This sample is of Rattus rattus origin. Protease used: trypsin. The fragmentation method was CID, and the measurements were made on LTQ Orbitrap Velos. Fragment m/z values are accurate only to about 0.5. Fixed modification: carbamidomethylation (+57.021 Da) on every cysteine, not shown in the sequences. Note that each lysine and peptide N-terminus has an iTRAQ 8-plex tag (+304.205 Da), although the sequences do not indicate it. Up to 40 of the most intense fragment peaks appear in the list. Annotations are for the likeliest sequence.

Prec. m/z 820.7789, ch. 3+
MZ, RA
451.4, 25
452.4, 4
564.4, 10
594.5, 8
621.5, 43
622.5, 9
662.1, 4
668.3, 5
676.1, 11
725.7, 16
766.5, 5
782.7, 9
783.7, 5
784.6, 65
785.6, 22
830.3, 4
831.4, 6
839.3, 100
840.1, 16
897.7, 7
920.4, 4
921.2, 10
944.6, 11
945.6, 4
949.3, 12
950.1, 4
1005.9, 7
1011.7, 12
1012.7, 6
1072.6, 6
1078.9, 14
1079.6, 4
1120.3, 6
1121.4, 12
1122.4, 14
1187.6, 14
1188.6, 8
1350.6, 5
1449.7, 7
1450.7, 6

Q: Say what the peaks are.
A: y1 451.4, y2 564.4, y3 621.5, y4 784.6, y5 897.7, y6 1011.7, b3 668.3, b4 831.4, b5 944.6, b6 1072.6, b7 1187.6, b7++ 594.5, b8 1350.6, b8++ 676.1, b9 1449.7, b9++ 725.7, b10++ 782.7, b11++ 839.3, b12++ 920.4, b13++ 949.3, y4-H2O 766.5, y1 M+1 452.4, y3 M+1 622.5, y4 M+1 785.6, b5 M+1 945.6, y6 M+1 1012.7, b7 M+1 1188.6, b9 M+1 1450.7

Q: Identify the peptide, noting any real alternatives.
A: SFEYIQDYVNIYGLK - secure